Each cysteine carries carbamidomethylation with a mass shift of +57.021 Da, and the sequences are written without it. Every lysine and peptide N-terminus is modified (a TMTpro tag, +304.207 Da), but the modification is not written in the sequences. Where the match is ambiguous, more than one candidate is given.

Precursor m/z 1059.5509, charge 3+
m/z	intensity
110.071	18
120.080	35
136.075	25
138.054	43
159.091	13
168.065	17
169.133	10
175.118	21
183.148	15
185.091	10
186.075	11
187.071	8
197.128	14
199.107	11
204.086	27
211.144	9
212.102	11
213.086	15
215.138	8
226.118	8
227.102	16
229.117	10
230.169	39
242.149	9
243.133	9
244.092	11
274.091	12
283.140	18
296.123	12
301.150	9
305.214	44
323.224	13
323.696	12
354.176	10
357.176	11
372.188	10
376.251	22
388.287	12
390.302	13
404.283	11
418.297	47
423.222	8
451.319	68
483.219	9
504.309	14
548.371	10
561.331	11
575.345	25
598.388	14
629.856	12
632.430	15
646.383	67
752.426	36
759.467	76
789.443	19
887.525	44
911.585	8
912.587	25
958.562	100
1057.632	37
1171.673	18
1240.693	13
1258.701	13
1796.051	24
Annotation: 242.149 [int(AAV)] | 244.092 [int(DAG)] | 283.140 [int(VNS-H2O)] | 301.150 [int(VNS)] | 305.214 [intact tag] | 357.176 [int(AAVD)] | 372.188 [int(AVNS)] | 376.251 [b1] | 504.309 [b2] | 575.345 [b3] | 646.383 [b4] | 759.467 [b5] | 887.525 [b6] | 958.562 [b7] | 1057.632 [b8] | 1171.673 [b9] | 1240.693 [b10-H2O] | 1258.701 [b10]
Ranked matches: {"AQAALQAVNSVQSGNLALAASAAAVDAGMAM": "90%"}
Mods: only the fixed ones
Molecular formula: C127[13C]7H227N37[15N]2O45S2
Error: +0.6 ppm
Share of listed intensity explained: 40%
Protein match: Polypyrimidine tract-binding protein 1 (Ptbp1, P17225)
Location: 146-176
Organism: Mus musculus
Cleavage: one end was not made by the enzyme

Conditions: The sample was taken from Mus musculus. The proteins underwent trypsin digestion. Mass spectrometer used: Orbitrap Fusion Lumos.